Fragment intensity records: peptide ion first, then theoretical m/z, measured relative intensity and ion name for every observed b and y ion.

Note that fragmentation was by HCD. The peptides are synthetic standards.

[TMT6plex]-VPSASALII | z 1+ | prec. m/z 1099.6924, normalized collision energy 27
329.239 <63> (b(1))
426.291 <1> (b(2))
513.323 <7> (b(3))
584.361 <17> (b(4))
671.393 <17> (b(5))
742.430 <39> (b(6))
771.461 <52> (y(8))
855.514 <89> (b(7))
968.598 <100> (b(8))

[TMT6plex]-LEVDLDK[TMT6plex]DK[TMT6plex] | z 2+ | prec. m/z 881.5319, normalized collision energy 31
343.254 <30> (b(1))
376.276 <100> (y(1))
472.297 <34> (b(2))
491.303 <10> (y(2))
538.839 <47> (y(5)^2+)
571.365 <14> (b(3))
596.353 <6> (y(6)^2+)
636.384 <3> (b(7)^2+)
645.887 <13> (y(7)^2+)
686.392 <67> (b(4))
693.898 <64> (b(8)^2+)
710.408 <15> (y(8)^2+)
799.476 <8> (b(5))
848.561 <72> (y(3))
914.503 <69> (b(6))
963.588 <14> (y(4))
1076.672 <54> (y(5))
1191.698 <24> (y(6))
1271.761 <7> (b(7))
1290.767 <24> (y(7))
1386.788 <64> (b(8))
1419.810 <24> (y(8))

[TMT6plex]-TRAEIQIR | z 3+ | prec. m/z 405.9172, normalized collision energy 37
175.119 <100> (y(1))
244.163 <30> (b(2)^2+)
279.682 <4> (b(3)^2+)
288.203 <27> (y(2))
331.218 <15> (b(1))
344.203 <88> (b(4)^2+)
400.745 <40> (b(5)^2+)
416.262 <67> (y(3))
443.267 <8> (y(7)^2+)
464.774 <77> (b(6)^2+)
521.316 <16> (b(7)^2+)
529.346 <60> (y(4))
658.388 <28> (y(5))
687.399 <7> (b(4))
729.425 <34> (y(6))
800.483 <5> (b(5))
928.541 <9> (b(6))

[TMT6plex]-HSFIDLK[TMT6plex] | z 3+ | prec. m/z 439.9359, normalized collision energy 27
184.118 <2> (b(1)^2+)
227.634 <13> (b(2)^2+)
245.184 <8> (y(2)^2+)
301.168 <60> (b(3)^2+)
302.697 <1> (y(3)^2+)
357.710 <14> (b(4)^2+)
359.239 <5> (y(4)^2+)
367.229 <16> (b(1))
376.276 <100> (y(1))
415.224 <95> (b(5)^2+)
454.261 <36> (b(2))
471.766 <2> (b(6)^2+)
489.360 <60> (y(2))
601.330 <62> (b(3))
604.387 <96> (y(3))
714.414 <5> (b(4))
717.471 <14> (y(4))
829.441 <12> (b(5))

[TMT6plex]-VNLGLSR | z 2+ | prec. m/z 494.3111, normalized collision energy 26
175.119 <81> (y(1))
262.151 <8> (y(2))
329.239 <30> (b(1))
432.257 <13> (y(4))
443.282 <21> (b(2))
545.341 <9> (y(5))
556.366 <21> (b(3))
613.387 <51> (b(4))
659.383 <58> (y(6))
726.471 <100> (b(5))
813.503 <84> (b(6))

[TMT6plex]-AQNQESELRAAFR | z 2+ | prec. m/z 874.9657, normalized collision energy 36
175.119 <100> (y(1))
301.207 <67> (b(1))
393.224 <22> (y(3))
429.266 <56> (b(2))
464.262 <56> (y(4))
543.309 <44> (b(3))
643.339 <33> (b(9)^2+)
671.367 <33> (b(4))
714.376 <22> (b(11)^2+)
724.866 <11> (y(12)^2+)
733.447 <44> (y(6))
787.910 <56> (b(12)^2+)
800.410 <89> (b(5))
887.442 <33> (b(6))
949.521 <33> (y(8))
1016.485 <89> (b(7))
1078.564 <11> (y(9))
1129.569 <33> (b(8))
1285.670 <11> (b(9))
1574.812 <44> (b(12))

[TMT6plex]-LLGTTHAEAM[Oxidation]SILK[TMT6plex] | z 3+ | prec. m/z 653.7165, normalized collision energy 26
343.254 <7> (b(1))
376.276 <54> (y(1))
418.759 <2> (y(5)^2+)
426.761 <55> (b(6)^2+)
454.278 <2> (y(6)^2+)
456.338 <3> (b(2))
462.279 <56> (b(7)^2+)
489.360 <99> (y(2))
526.801 <100> (b(8)^2+)
554.318 <5> (y(8)^2+)
562.319 <92> (b(9)^2+)
602.444 <28> (y(3))
614.407 <4> (b(4))
622.847 <8> (y(9)^2+)
635.837 <72> (b(10)^2+)
679.353 <40> (b(11)^2+)
689.476 <58> (y(4))
715.455 <27> (b(5))
735.895 <22> (b(12)^2+)
752.406 <3> (y(12)^2+)
792.437 <22> (b(13)^2+)
808.948 <4> (y(13)^2+)
836.511 <27> (y(5))
852.514 <12> (b(6))
907.548 <25> (y(6))
923.551 <5> (b(7))
1036.591 <19> (y(7))
1052.594 <4> (b(8))
1107.628 <9> (y(8))
1123.631 <3> (b(9))

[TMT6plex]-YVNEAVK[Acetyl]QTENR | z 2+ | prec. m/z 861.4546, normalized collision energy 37
175.119 <44> (y(1))
289.162 <39> (y(2))
393.234 <100> (b(1))
418.204 <9> (y(3))
492.302 <32> (b(2))
519.252 <14> (y(4))
606.345 <22> (b(3))
647.311 <10> (y(5))
735.387 <46> (b(4))
806.425 <64> (b(5))
817.416 <17> (y(6))
905.493 <39> (b(6))
916.485 <9> (y(7))
987.522 <26> (y(8))
1075.599 <13> (b(7))
1116.564 <10> (y(9))
1203.657 <5> (b(8))
1230.607 <24> (y(10))
1329.676 <19> (y(11))

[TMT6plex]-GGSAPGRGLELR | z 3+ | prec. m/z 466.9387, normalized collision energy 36
175.119 <47> (y(1))
287.192 <2> (b(1))
288.203 <79> (y(2))
344.213 <4> (b(2))
406.732 <13> (b(7)^2+)
417.246 <6> (y(3))
431.245 <34> (b(3))
435.243 <6> (b(8)^2+)
449.267 <6> (y(8)^2+)
484.785 <4> (y(9)^2+)
491.785 <13> (b(9)^2+)
502.282 <53> (b(4))
530.330 <4> (y(4))
556.307 <100> (b(10)^2+)
556.812 <57> (y(11)^2+)
587.351 <28> (y(5))
612.849 <15> (b(11)^2+)
656.357 <6> (b(6))

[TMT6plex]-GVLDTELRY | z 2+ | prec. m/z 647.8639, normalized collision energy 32
182.081 <3> (y(1))
287.192 <8> (b(1))
338.182 <3> (y(2))
386.260 <15> (b(2))
451.266 <67> (y(3))
499.344 <11> (b(3))
557.327 <29> (b(8)^2+)
580.309 <2> (y(4))
614.371 <100> (b(4))
681.357 <79> (y(5))
715.419 <16> (b(5))
796.384 <5> (y(6))
844.461 <81> (b(6))
909.468 <10> (y(7))
957.545 <14> (b(7))
1008.536 <4> (y(8))

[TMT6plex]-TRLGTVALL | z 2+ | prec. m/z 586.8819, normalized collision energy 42
132.102 <18> (y(1))
245.186 <25> (y(2))
331.218 <3> (b(1))
379.740 <35> (b(5)^2+)
429.274 <62> (b(6)^2+)
464.793 <100> (b(7)^2+)
487.319 <8> (b(2))
516.339 <2> (y(5))
521.335 <18> (b(8)^2+)
657.424 <2> (b(4))
758.472 <17> (b(5))
842.546 <3> (y(8))
857.541 <31> (b(6))
928.578 <36> (b(7))
1041.662 <2> (b(8))

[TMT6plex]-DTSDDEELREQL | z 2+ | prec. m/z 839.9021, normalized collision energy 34
345.197 <88> (b(1))
446.245 <18> (b(2))
533.277 <12> (b(3))
545.304 <29> (y(4))
645.804 <29> (b(9)^2+)
648.304 <71> (b(4))
658.388 <71> (y(5))
710.326 <12> (b(10)^2+)
763.331 <100> (b(5))
774.355 <24> (b(11)^2+)
787.431 <18> (y(6))
892.373 <47> (b(6))
916.473 <65> (y(7))
1021.416 <76> (b(7))
1031.500 <41> (y(8))
1134.500 <18> (b(8))
1233.559 <6> (y(10))
1334.607 <29> (y(11))

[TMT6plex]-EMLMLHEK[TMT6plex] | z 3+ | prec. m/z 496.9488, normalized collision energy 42
321.692 <29> (y(3)^2+)
359.213 <36> (b(1))
376.276 <52> (y(1))
490.253 <77> (b(2))
505.318 <81> (y(2))
603.337 <100> (b(3))
642.377 <26> (y(3))
734.378 <49> (b(4))
755.461 <4> (y(4))
847.462 <9> (b(5))
886.502 <1> (y(5))

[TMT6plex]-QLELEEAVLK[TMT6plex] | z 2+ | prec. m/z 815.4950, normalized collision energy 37
358.229 <100> (b(1))
376.276 <82> (y(1))
471.313 <39> (b(2))
489.360 <59> (y(2))
588.428 <26> (y(3))
600.355 <73> (b(3))
659.465 <29> (y(4))
713.440 <27> (b(4))
788.508 <19> (y(5))
842.482 <32> (b(5))
917.551 <16> (y(6))
971.525 <33> (b(6))
1030.635 <15> (y(7))
1042.562 <38> (b(7))
1141.630 <27> (b(8))
1159.677 <10> (y(8))
1254.714 <10> (b(9))
1272.761 <14> (y(9))